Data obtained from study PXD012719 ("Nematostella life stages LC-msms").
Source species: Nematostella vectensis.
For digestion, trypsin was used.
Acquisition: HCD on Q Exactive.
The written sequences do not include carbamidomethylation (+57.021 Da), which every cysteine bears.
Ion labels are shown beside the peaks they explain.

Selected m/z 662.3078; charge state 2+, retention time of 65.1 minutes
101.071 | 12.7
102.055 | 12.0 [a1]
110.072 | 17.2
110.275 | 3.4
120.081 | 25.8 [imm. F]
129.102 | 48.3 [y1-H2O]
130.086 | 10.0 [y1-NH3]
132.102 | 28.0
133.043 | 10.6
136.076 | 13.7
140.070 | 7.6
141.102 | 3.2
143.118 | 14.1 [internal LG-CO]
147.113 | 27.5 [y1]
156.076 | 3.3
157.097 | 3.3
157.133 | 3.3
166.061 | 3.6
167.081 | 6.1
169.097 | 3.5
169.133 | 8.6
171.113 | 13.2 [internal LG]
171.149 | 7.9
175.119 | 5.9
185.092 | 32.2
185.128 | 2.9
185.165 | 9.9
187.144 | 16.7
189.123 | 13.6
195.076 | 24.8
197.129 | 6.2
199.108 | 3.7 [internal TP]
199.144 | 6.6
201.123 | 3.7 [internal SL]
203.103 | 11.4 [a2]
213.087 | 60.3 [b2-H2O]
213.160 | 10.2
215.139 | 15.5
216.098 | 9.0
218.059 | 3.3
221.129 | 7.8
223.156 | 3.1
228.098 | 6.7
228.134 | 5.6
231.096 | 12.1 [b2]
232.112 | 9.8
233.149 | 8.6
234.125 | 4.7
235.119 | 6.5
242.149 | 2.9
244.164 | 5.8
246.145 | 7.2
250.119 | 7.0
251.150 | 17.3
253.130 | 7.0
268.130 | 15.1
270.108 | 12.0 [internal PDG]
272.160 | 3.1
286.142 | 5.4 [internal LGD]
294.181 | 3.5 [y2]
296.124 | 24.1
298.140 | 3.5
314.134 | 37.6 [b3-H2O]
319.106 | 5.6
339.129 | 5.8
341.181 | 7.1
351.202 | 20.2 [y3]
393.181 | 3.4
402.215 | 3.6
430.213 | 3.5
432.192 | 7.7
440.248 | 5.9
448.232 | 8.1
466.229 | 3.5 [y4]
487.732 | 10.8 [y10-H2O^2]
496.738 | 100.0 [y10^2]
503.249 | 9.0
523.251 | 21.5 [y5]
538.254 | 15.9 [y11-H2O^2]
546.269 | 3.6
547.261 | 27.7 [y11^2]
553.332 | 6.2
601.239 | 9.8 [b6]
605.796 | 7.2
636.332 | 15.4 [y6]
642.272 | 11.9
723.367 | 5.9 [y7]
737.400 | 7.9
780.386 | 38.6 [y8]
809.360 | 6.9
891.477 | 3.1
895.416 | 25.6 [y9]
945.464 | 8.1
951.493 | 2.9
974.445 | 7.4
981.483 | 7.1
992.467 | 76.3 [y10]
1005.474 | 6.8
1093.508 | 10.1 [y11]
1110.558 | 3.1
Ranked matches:
- ETTPDGSLGDGFK | 0.99
Theoretical neutral mass: 1322.5990 Da
Precursor error: +1.5 ppm
Matched intensity: 54%
Source protein: Uncharacterized protein (NEMVEDRAFT_v1g238573, A7RIM6)
Protein positions: 272-284
Measured neutral mass: 1322.601 Da
Residues whose order the peaks leave open: E1-T2